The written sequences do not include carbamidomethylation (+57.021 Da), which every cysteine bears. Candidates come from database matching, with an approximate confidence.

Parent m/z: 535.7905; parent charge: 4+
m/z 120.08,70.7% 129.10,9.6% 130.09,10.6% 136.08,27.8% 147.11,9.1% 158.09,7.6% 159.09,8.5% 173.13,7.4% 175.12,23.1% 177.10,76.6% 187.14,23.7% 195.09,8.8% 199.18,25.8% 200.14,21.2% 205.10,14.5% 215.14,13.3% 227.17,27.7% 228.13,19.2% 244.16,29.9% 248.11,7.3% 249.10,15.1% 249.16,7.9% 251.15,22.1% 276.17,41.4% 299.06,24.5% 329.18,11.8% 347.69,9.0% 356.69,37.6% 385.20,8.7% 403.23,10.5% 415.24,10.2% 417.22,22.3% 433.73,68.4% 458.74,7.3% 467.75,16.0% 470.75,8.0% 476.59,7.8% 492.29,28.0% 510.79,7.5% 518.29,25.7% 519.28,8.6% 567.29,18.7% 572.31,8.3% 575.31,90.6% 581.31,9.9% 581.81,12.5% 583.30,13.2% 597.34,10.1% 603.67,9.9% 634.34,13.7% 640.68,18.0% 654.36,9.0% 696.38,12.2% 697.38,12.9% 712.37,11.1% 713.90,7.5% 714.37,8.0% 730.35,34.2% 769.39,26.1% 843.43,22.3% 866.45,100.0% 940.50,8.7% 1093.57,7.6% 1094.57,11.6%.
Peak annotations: 120.08 immonium F, 158.09 y1-NH3, 175.12 y1, 177.10 a2, 187.14 int. TL-CO, 195.09 int. GH, 199.18 int. LL-CO, 200.14 int. LN-CO, 205.10 b2, 215.14 int. TL, 227.17 int. LL, 228.13 int. LN, 251.15 int. HL, 276.17 y2, 329.18 int. TLN, 347.69 y6-H2O++, 356.69 y6++, 385.20 y7++, 417.22 b7++, 433.73 y8++, 458.74 b8-H2O++, 467.75 b8++, 492.29 int. QHLL, 518.29 y4, 572.31 b10-H2O++, 575.31 y5, 581.31 b10++, 583.30 b5, 696.38 b6, 712.37 y6, 714.37 y13-NH3++, 769.39 y7, 866.45 y8, 1093.57 y10
Proposed sequence: GFQHLLHTLNLPGHGLETR
Chance of being right: 99%
Elemental formula: C96H150N30O26
Calculated mass: 2139.1338 Da
Intensity explained: 70%
Bonds covered: 14 of 18
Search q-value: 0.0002
Order not fixed by the main ion series: G1-F2, Q3-L5, L16-E17

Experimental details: Derived from Homo sapiens. Experimental condition: material: serum; clinical group: HLA-conferred type 1 diabetes risk; time: time of delivery. Cleaved with trypsin. Run on Q Exactive HF, fragmented with HCD.